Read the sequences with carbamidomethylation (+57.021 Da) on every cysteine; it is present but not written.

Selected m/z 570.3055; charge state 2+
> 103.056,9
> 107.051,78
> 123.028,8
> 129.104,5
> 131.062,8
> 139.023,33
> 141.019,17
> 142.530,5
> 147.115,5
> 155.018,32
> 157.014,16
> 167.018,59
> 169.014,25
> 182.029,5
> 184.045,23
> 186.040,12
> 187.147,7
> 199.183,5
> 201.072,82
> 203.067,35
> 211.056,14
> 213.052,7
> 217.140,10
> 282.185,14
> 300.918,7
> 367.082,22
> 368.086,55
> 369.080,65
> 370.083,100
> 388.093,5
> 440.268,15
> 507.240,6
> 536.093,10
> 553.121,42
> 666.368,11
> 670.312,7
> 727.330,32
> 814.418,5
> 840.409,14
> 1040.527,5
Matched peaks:
m/z 507.240: y5
m/z 727.330: y7 +GY
m/z 840.409: y8 +L
m/z 1040.527: y10 +SL
m/z 282.185: b3-H2O
Peptide: VSLLGYSMGGR (confidence 90%)
PTMs: none | Theoretical neutral mass: 1138.5805 Da | Precursor error: +14.0 ppm | Explained intensity: 8% | From protein: Putative 2-succinyl-6-hydroxy-2,4-cyclohexadiene-1-carboxylate synthase (menH, A0A7Z8CZD5) | Precursor neutral mass: 1138.596 Da | Residues the ladder does not order: S2-L3, G5-Y6, S7-R11

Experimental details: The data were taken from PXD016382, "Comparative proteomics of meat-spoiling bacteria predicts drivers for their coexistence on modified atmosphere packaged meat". The sample: material: bacterial cells; medium: meat simulation medium; time: exponential growth phase. Protease for the digest: trypsin. The instrument in this experiment was Q Exactive HF-X; ions were fragmented by HCD.